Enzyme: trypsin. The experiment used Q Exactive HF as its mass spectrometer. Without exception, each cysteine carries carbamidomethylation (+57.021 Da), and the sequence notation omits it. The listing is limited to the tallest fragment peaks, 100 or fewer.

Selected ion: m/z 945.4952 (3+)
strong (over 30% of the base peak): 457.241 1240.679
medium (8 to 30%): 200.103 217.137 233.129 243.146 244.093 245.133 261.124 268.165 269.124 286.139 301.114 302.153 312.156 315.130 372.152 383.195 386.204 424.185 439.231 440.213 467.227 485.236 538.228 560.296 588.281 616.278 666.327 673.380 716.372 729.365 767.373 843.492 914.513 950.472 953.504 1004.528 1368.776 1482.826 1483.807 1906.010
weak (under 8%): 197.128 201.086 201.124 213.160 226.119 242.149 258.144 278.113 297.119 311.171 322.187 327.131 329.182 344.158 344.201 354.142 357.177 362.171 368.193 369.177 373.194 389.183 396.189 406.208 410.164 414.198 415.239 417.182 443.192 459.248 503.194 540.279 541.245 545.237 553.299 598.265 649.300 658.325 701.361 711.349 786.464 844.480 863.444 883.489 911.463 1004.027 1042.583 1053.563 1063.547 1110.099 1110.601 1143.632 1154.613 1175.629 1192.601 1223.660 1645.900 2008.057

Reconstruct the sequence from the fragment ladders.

The precursor ion (m/z 945.4952, charge 3+) has a neutral mass of 2833.464 Da.

y series, C-terminal residue first, counted from water plus a proton (19.018):
y2 322.187: +303.169 = a gap that may be F + R (this step gives no order)
y3 459.248: +137.061 = H
y4 560.296: +101.048 = T
y5 673.380: +113.084 = L/I
y6 786.464: +113.084 = L/I
y7 843.492: +57.028 = G
y8 914.513: +71.021 = A
y9 1042.583: +128.070 = Q
y10 1143.632: +101.049 = T
y11 1240.679: +97.047 = P
y12 1368.776: +128.097 = K
y13 1482.826: +114.050 = N
y14 1645.900: +163.074 = Y
y16 1906.010: +260.110 = a gap that may be L/I + M(+15.99), or P + Y (this step gives no order)
From the last y ion to the intact peptide (MH+): 928.46 = a stretch that the mass alone does not identify

The b-ion series, read from the N-terminus, with a start of 1.007 (one proton):
b? 200.103: +199.096 = a gap that may be A + Q (this step gives no order)
b? 315.130: +115.027 = D
b? 372.152: +57.022 = G
b? 485.236: +113.084 = L/I
b? 616.278: +131.042 = M
b? 729.365: +113.087 = L/I

Between the cleavages of b 729.365 and y 1906.010, by the precursor mass: 200.10 = a gap that may be L/I + S, or T + V (this step gives no order)

That gives <199.096>DGLML<200.10><260.110>YNKPTQAGLLTH<303.169>; these steps do not settle the rest. Read L as L or I.

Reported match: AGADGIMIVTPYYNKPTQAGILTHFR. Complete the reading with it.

199.096 Da is AGA, whose residues add up to 199.096.
200.10 Da is VT, whose residues add up to 200.116.
260.110 Da is PY, whose residues add up to 260.116.
303.169 Da is FR, whose residues add up to 303.170.
The peptide's calculated mass is 2833.459 Da.

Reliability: high
Peak assignments: 200.103 [b3], 201.124 [int. VT], 213.160 [int. IV], 217.137 [int. IM-CO], 233.129 [int. PY-CO], 242.149 [int. AGI], 243.146 [int. NK], 244.093 [int. GAD], 245.133 [int. IM], 261.124 [int. PY], 278.113 [int. YN], 286.139 [int. DGI], 297.119 [b4-H2O], 301.114 [int. GADG], 302.153 [int. GIM], 315.130 [b4], 322.187 [y2], 344.158 [a5], 344.201 [int. MIV], 354.142 [b5-H2O], 357.177 [int. ADGI], 362.171 [int. TPY], 372.152 [b5], 406.208 [int. YNK], 415.239 [int. GIMI], 417.182 [int. DGIM], 424.185 [int. PYY], 457.241 [a6], 459.248 [y3], 467.227 [b6-H2O], 485.236 [b6], 538.228 [int. PYYN], 560.296 [y4], 588.281 [a7], 598.265 [b7-H2O], 616.278 [b7], 666.327 [int. PYYNK], 673.380 [y5], 711.349 [b8-H2O], 729.365 [b8], 786.464 [y6], 843.492 [y7], 911.463 [b10-H2O], 914.513 [y8], 953.504 [y16^2], 1004.027 [y17^2], 1042.583 [y9], 1053.563 [y18^2], 1110.099 [y19^2], 1110.601 [y19^2+i], 1143.632 [y10], 1175.629 [y20^2], 1223.660 [y11-NH3], 1240.679 [y11], 1368.776 [y12], 1482.826 [y13], 1645.900 [y14], 1906.010 [y16]